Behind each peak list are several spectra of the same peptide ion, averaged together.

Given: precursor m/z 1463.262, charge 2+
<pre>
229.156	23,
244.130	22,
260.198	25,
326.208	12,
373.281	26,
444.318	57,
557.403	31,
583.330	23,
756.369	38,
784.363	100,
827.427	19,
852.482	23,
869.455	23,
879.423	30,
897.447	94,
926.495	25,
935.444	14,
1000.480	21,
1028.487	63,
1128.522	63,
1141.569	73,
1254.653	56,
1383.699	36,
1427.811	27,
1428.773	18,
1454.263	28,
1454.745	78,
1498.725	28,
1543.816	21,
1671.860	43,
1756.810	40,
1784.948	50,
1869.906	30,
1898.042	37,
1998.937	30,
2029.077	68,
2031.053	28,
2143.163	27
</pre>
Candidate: EAIFEGHIMLLEDEELEQEIIALIK, probability 0.98
Calculated mass: 2924.5093 Da
Intensity explained: 83%
Taxon: Escherichia coli
Order not fixed by the main ion series: E1-H7, Q18-E19, I24-K25
Marked peaks: 784.363 b7; 897.447 b8; 1454.745 precursor-NH3++; 1141.569 b10; 2029.077 y17; 1128.522 b19++; 1028.487 b9; 444.318 y4; 1254.653 b11; 1784.948 y15; 1671.860 y14; 1756.810 b15; 756.369 a7; 1898.042 y16; 1383.699 b12; 557.403 y5; 1998.937 b17; 1869.906 b16; 1454.263 precursor-H2O++; 1498.725 b13; 1427.811 y12; 373.281 y3; 260.198 y2; 869.455 a8; 1000.480 a9; 827.427 y14-H2O++; 935.444 b16++

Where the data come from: Organism: Escherichia coli. Fragmented by HCD.